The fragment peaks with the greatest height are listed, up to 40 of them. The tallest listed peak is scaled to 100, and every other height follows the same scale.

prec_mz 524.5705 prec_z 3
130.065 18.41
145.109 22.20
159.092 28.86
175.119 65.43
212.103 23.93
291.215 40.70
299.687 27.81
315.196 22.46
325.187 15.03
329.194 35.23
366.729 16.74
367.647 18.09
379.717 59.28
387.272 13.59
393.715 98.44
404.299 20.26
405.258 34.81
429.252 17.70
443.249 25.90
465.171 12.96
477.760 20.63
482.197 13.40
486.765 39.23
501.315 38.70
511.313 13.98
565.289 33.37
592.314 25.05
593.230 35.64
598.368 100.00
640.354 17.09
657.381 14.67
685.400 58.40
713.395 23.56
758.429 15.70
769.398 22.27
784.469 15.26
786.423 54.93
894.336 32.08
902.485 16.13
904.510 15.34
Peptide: (+144.10)-C(+57.02)C(+57.02)QWDLC(+57.02)NK(+144.10), confident
PTMs: an iTRAQ 4-plex tag on the N-terminus, carbamidomethylation on C1, carbamidomethylation on C2, carbamidomethylation on C7 and an iTRAQ 4-plex tag on K9; Formula: C59[13C]6H102N18[15N]2O19S3; Explained intensity: 20%; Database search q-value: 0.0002; Protein: CD59B glycoprotein (Cd59b, P58019); Position in protein: 86-94; Taxon: Mus musculus; Order not shown by the fragments: C1-C2, W4-D5
Marked peaks:
130.065 18.41 (?)
145.109 22.20 (cleaved tag)
159.092 28.86 (imm. W)
175.119 65.43 (?)
212.103 23.93 (?)
291.215 40.70 (y1)
299.687 27.81 (?)
315.196 22.46 (?)
325.187 15.03 (?)
329.194 35.23 (?)
366.729 16.74 (?)
367.647 18.09 (?)
379.717 59.28 (?)
387.272 13.59 (?)
393.715 98.44 (?)
404.299 20.26 (?)
405.258 34.81 (y2)
429.252 17.70 (?)
443.249 25.90 (?)
465.171 12.96 (b2)
477.760 20.63 (?)
482.197 13.40 (?)
486.765 39.23 (?)
501.315 38.70 (?)
511.313 13.98 (?)
565.289 33.37 (y3)
592.314 25.05 (?)
593.230 35.64 (b3)
598.368 100.00 (?)
640.354 17.09 (?)
657.381 14.67 (?)
685.400 58.40 (?)
713.395 23.56 (?)
758.429 15.70 (?)
769.398 22.27 (?)
784.469 15.26 (?)
786.423 54.93 (?)
894.336 32.08 (b5)
902.485 16.13 (?)
904.510 15.34 (?)

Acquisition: Organism of origin: Mus musculus. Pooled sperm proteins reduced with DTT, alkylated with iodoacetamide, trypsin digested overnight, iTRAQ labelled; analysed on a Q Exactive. Sample details: material: sperm; itraq mix: Cmtm4 knockout and wild type. Digest: trypsin. The instrument was Q Exactive.